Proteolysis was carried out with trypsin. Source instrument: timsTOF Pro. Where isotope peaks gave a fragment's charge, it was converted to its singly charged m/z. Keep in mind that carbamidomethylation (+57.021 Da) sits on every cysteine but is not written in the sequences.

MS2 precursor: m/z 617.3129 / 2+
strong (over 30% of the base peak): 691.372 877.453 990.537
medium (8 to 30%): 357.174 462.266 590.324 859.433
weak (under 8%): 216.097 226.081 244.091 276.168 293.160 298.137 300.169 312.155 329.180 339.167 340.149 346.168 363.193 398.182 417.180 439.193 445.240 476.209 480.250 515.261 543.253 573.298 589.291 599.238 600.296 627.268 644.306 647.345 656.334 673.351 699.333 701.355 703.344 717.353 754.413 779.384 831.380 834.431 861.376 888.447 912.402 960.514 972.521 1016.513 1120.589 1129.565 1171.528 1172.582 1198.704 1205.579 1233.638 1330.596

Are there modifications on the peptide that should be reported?
No.

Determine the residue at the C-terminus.
Arginine [R].

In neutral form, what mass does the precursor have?
Using (m/z − 1.00728) × 2, the mass is 1232.611 Da.

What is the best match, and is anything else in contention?
NEIWTQVSTR (very strong, 99%)

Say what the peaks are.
{"y2": 276.17, "y3": 363.19, "y4": 462.27, "y5": 590.32, "y6": 691.37, "y7": 877.45, "y8": 990.54, "b2": 244.09, "b3": 357.17, "b4": 543.25, "b5": 644.31, "y3-NH3": 346.17, "y4-NH3": 445.24, "y5-NH3": 573.30, "y6-H2O": 673.35, "y7-H2O": 859.43, "y8-H2O": 972.52, "b2-H2O": 226.08, "b3-H2O": 339.17, "b3-NH3": 340.15, "b5-NH3": 627.27, "a2": 216.10, "a3": 329.18, "a4": 515.26, "int IW": 300.17}

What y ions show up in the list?
y2, y3, y4, y5, y6, y7 and y8.